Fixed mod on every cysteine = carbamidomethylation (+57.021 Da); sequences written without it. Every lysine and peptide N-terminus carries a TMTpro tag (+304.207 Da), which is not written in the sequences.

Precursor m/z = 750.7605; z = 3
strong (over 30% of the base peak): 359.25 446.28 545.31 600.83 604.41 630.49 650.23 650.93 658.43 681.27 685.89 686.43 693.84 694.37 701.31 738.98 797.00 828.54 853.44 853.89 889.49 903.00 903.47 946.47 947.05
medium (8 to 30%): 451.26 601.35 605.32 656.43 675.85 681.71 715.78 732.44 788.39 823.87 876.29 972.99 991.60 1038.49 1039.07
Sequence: TVVPSTPSDAYGLLVSAIR
Match confidence: 99%
Modifications: only the fixed ones | Molecular formula: C95[13C]7H169N23[15N]2O31 | Calculated mass: 2249.2592 Da | Mass error: +0.2 ppm | Matched intensity: 52% | Residues whose order the peaks leave open: T1-V3, P4-S5, P7-A10, G12-L13, A17-I18
Ions assigned: y3 = 359.25; y4 = 446.28; y5 = 545.31; b3 = 604.41; b3 iso1 = 605.32; b10^2+ = 630.49; y6 = 658.43; y13^2+ = 681.27; b5 = 788.39; b13^2+ = 797.00; y16^2+ = 823.87; y8 = 828.54; b14^2+ = 853.44; b6 = 889.49; b15^2+ = 903.00; b16^2+ = 946.47; b17-H2O^2+ = 972.99; y9 = 991.60; b18^2+ = 1038.49

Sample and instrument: Species of origin: Streptomyces formicae. The sample: material: whole-cell biomass; medium: SFM agar; time: 5 days growth. Protein cleavage by trypsin. Acquired on Orbitrap Eclipse with CID. Fragments were measured at unit resolution, so match them within 0.5 m/z.